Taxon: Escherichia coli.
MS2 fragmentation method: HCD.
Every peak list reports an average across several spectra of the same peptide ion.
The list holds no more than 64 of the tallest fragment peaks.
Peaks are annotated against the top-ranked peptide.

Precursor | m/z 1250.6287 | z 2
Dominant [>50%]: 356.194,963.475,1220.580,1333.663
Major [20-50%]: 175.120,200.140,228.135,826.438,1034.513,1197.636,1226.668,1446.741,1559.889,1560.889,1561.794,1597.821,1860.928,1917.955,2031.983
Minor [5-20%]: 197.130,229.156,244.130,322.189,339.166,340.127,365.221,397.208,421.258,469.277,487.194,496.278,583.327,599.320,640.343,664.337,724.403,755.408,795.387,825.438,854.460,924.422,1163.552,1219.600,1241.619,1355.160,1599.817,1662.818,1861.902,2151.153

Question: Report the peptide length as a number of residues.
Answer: It contains 23 residues.

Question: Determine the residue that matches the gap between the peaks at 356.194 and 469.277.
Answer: For a gap of 113.083, the match is leucine or isoleucine (L/I), with residue mass 113.084.

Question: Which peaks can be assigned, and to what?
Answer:
- 175.120: y1 +R
- 322.189: y2 +F
- 421.258: y3 +V
- 664.337: y5 +QD
- 795.387: y6 +M
- 963.475: y8 +PA
- 1034.513: y9 +A
- 1163.552: y10 +E
- 1220.580: y11 +G
- 1333.663: y12 +I
- 1446.741: y13 +I
- 1561.794: y14 +D
- 1662.818: y15 +T
- 1860.928: y17 +PT
- 1917.955: y18 +G
- 2031.983: y19 +N
- 228.135: b2 +NI
- 356.194: b3 +Q
- 469.277: b4 +L
- 583.327: b5 +N
- 640.343: b6 +G
- 339.166: b3-NH3
- 200.140: a2
- 1241.619: prec-H2O 2+
- 1861.902: y17 isotope

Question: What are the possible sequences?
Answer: NIQLNGPTTDIIGEAPAMQDVFR
Confidence in the match: 0.99

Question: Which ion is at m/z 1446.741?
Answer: m/z 1446.741 is y13: the last 13 residues (IIGEAPAMQDVFR), charge 1+.

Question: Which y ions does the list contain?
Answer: y1, y2, y3, y5, y6, y8, y9, y10, y11, y12, y13, y14, y15, y17, y18 and y19.